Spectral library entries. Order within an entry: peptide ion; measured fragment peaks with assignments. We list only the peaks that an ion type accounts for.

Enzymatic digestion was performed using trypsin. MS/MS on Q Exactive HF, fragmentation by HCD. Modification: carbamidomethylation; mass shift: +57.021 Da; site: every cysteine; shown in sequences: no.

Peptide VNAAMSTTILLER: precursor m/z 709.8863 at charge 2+
158.09,11 [y(1)-NH3] 175.12,29 [y(1)] 186.09,14 [internal NA] 197.09,11 [b(2)-NH3]
214.12,64 [b(2)] 257.12,18 [internal NAA] 268.13,7 [b(3)-NH3] 285.16,59 [b(3)]
304.16,7 [y(2)] 356.19,16 [b(4)] 417.25,15 [y(3)] 530.33,10 [y(4)]
643.42,10 [y(5)] 744.46,17 [y(6)] 845.51,26 [y(7)] 932.54,100 [y(8)]
1063.58,74 [y(9)] 1134.62,52 [y(10)] 1205.66,42 [y(11)]
Chance of being right: 99%

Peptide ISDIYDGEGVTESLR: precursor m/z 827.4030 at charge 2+
136.08,12 [immonium Y] 173.13,8 [a(2)] 175.12,8 [y(1)] 183.11,5 [b(2)-H2O]
201.12,26 [b(2)] 229.12,4 [internal DI] 298.14,30 [b(3)-H2O] 316.15,73 [b(3)]
375.24,9 [y(3)] 392.18,7 [internal DIY] 401.24,19 [a(4)] 429.23,8 [b(4)]
479.22,6 [internal SDIY] 504.28,7 [y(4)] 605.32,25 [y(5)] 704.40,6 [y(6)]
761.41,44 [y(7)] 890.46,9 [y(8)] 947.48,82 [y(9)] 1062.51,79 [y(10)]
1207.54,5 [y(11)-H2O] 1225.57,100 [y(11)] 1338.64,8 [y(12)] 1453.67,13 [y(13)]
1540.71,10 [y(14)]
Chance of being right: 99%